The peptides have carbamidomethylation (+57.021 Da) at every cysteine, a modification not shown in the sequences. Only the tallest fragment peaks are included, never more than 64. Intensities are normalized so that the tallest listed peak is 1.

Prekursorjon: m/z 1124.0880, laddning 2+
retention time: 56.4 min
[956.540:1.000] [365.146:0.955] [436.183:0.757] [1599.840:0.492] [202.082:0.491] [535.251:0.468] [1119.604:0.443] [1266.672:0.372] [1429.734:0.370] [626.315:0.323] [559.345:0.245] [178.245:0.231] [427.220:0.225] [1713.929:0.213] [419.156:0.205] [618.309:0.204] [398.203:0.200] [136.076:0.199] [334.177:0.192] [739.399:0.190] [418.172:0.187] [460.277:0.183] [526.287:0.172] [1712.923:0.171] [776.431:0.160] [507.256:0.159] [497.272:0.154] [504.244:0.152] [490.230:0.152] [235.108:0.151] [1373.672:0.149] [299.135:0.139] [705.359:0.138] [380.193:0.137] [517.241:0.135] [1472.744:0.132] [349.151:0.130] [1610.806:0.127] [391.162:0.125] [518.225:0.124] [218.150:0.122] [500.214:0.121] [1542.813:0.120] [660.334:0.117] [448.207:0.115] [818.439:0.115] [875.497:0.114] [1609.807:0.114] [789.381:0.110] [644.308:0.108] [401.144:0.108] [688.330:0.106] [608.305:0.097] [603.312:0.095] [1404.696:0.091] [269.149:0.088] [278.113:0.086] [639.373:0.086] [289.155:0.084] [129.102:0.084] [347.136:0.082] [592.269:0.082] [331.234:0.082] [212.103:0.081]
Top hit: SNYAVIGLYFYPNSVVEIAK, probability 99%
Modified residues: none | Elemental formula: C107H159N23O30 | Theoretical neutral mass: 2246.1623 Da | Matched intensity: 72% | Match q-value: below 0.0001 | Neutral mass: 2246.161 Da | Residues whose order the peaks leave open: S1-N2, P12-V15, A19-K20
Ions assigned:
y1-H2O: 129.102
imm(Y): 136.076
b2: 202.082
internal-PN: 212.103
y2: 218.150
internal-YA: 235.108
internal-NY: 278.113
internal-PNS: 299.135
y3: 331.234
internal-YAV: 334.177
b3-H2O: 347.136
internal-NYA: 349.151
b3: 365.146
internal-PNSV: 398.203
b4-H2O: 418.172
b4-NH3: 419.156
b4: 436.183
y4: 460.277
internal-PNSVV: 497.272
a5: 507.256
b5-H2O: 517.241
b5-NH3: 518.225
b5: 535.251
y5: 559.345
internal-PNSVVE: 626.315
b7-NH3: 688.330
b7: 705.359
b8: 818.439
y9: 956.540
y10: 1119.604
y11: 1266.672
y12: 1429.734
y13: 1542.813
y14: 1599.840
y15: 1712.923
y15 M+1: 1713.929

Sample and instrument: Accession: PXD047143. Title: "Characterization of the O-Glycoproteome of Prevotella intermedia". Species sampled: Prevotella intermedia ATCC 25611 = DSM 20706. Experimental condition: strain: ATCC 25611. The protease used was trypsin. Instrument | Orbitrap Fusion Lumos.